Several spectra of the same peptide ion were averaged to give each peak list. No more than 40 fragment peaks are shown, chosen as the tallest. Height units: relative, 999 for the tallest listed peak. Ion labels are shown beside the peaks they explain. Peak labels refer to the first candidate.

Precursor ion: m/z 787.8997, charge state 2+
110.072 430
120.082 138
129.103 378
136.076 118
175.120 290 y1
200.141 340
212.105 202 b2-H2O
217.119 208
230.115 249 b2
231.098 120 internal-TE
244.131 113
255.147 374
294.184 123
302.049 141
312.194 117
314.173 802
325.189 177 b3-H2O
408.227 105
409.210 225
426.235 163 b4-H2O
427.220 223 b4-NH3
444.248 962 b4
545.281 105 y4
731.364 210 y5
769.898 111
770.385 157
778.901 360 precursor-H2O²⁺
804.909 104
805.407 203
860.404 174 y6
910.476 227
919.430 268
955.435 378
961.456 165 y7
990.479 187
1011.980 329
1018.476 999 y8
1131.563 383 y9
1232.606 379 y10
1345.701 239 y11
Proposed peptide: QTLTLGTEWNQQR - confident, 99%
Modified residues: none
Formula: C67H107N21O23
Intensity explained: 49%
Bonds covered: 9 of 12
Taxon: Escherichia coli

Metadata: Source species: Escherichia coli. Fragmentation | HCD.